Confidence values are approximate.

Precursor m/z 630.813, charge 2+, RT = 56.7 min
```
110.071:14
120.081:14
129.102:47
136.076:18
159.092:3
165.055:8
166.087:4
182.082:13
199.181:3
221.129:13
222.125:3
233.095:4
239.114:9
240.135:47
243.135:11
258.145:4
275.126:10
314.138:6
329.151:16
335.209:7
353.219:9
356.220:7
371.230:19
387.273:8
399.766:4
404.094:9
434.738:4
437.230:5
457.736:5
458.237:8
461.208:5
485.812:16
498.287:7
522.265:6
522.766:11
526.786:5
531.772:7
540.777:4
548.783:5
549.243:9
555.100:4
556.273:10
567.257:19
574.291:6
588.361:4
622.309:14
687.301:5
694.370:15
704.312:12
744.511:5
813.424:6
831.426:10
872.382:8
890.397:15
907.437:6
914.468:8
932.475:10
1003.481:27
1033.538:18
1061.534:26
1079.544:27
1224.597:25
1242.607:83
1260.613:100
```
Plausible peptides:
1. EKIWHHTFY | 99%
PTMs: none
Molecular formula: C62H81N15O14
Theoretical neutral mass: 1259.6087 Da
Explained intensity: 56%
Backbone bonds with an ion: 7 of 8
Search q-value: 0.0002
Neutral mass: 1259.611 Da
Residues the ladder does not order: E1-K2
Fragment annotation:
```
110.071:14 immonium H
120.081:14 immonium F
129.102:47 ?
136.076:18 immonium Y
159.092:3 immonium W
165.055:8 ?
166.087:4 ?
182.082:13 y_1
199.181:3 ?
221.129:13 ?
222.125:3 ?
233.095:4 ?
239.114:9 int. HT
240.135:47 b_2-H2O
243.135:11 ?
258.145:4 b_2
275.126:10 y_4-H2O²⁺
314.138:6 ?
329.151:16 y_2
335.209:7 ?
353.219:9 b_3-H2O
356.220:7 ?
371.230:19 b_3
387.273:8 ?
399.766:4 ?
404.094:9 ?
434.738:4 ?
437.230:5 int. IWH
457.736:5 b_7-H2O²⁺
458.237:8 ?
461.208:5 int. WHH
485.812:16 ?
498.287:7 ?
522.265:6 ?
522.766:11 ?
526.786:5 ?
531.772:7 ?
540.777:4 ?
548.783:5 ?
549.243:9 y_4-H2O
555.100:4 ?
556.273:10 ?
567.257:19 y_4
574.291:6 int. IWHH
588.361:4 ?
622.309:14 ?
687.301:5 ?
694.370:15 b_5
704.312:12 y_5
744.511:5 ?
813.424:6 b_6-H2O
831.426:10 b_6
872.382:8 y_6-H2O
890.397:15 y_6
907.437:6 ?
914.468:8 b_7-H2O
932.475:10 b_7
1003.481:27 y_7
1033.538:18 ?
1061.534:26 b_8-H2O
1079.544:27 b_8
1224.597:25 ?
1242.607:83 ?
1260.613:100 prec
```

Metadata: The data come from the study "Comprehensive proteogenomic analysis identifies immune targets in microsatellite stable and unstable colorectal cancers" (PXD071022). In terms of species, the sample is from Homo sapiens. Conditions of this sample: material: primary tumor tissue (colon); clinical group: colorectal adenocarcinoma; extract: HLA class I peptides (W6/32 immunoprecipitation). Take into account that no protease digestion was applied to these peptides. The mass spectrometer used for acquisition was Orbitrap Ascend.